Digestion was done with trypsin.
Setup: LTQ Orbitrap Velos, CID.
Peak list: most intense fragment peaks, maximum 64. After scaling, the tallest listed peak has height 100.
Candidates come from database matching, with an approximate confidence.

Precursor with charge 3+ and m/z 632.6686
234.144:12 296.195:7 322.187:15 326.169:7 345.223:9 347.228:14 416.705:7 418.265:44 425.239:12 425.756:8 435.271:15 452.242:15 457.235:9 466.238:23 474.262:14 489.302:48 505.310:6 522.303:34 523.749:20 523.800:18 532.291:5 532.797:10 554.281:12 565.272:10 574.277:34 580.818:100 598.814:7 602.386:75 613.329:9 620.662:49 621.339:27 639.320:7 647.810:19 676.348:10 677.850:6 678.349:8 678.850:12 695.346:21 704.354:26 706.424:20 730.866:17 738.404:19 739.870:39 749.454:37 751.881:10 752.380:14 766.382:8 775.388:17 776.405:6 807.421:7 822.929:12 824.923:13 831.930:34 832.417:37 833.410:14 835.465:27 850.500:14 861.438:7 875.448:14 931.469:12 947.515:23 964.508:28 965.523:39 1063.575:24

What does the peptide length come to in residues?
The peptide is 18 residues long.

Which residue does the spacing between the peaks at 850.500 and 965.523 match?
A difference of 115.023 is observed; it matches aspartate (D), residue mass 115.027.

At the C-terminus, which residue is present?
Lysine (K).

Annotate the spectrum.
234.14: y2 +SK; 347.23: y3 +L; 418.27: y4 +A; 489.30: y5 +A; 602.39: y6 +I; 749.45: y7 +F; 850.50: y8 +T; 425.76: y8²⁺; 965.52: y9 +D; 532.80: y10²⁺ +V; 416.71: b8²⁺; 931.47: b9 +V; 466.24: b9²⁺; 523.75: b10²⁺ +D; 574.28: b11²⁺ +T; 647.81: b12²⁺ +F; 704.35: b13²⁺ +I; 739.87: b14²⁺ +A; 775.39: b15²⁺ +A; 831.93: b16²⁺ +L; 875.45: b17²⁺ +S; 947.52: y9-H2O; 474.26: y9-H2O²⁺; 523.80: y10-H2O²⁺; 824.92: y16-H2O²⁺; 457.24: b9-H2O²⁺; 565.27: b11-H2O²⁺; 695.35: b13-H2O²⁺; 730.87: b14-H2O²⁺; 766.38: b15-H2O²⁺; 822.93: b16-H2O²⁺

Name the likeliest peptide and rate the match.
TKTVTDADVDTFIAALSK - 99%

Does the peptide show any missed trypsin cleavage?
Missed sites: 1, after K2.